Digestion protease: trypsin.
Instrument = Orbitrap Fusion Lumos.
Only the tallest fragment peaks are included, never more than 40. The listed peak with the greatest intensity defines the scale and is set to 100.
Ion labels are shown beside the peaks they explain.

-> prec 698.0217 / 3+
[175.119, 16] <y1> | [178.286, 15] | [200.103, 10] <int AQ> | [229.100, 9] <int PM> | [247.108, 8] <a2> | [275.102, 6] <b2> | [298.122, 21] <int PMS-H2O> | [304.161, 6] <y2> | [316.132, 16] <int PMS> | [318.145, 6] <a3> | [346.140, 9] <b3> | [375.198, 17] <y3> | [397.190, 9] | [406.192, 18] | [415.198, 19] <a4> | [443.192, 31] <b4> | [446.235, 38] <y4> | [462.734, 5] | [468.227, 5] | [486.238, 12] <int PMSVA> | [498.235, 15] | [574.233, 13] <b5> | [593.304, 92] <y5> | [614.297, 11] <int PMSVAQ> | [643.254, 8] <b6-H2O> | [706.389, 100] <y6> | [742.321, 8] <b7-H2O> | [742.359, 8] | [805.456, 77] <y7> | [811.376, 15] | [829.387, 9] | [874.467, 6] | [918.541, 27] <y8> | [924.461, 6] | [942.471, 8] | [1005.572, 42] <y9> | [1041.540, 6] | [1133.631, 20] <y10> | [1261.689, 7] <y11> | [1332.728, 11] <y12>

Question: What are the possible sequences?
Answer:
1) [Gln->pyro-Glu]-QYAPMSVAQQSLVLFAAER	0.99

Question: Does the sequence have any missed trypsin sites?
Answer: Count: 0.

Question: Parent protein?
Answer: ATP synthase subunit alpha (atpA, P0ABB2), residues 435 to 453.

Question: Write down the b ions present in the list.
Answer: b2, b3, b4 and b5.

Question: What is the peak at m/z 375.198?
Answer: The ion y3 gives the peak at m/z 375.198; it corresponds to the last 3 residues (AER), charge 1+.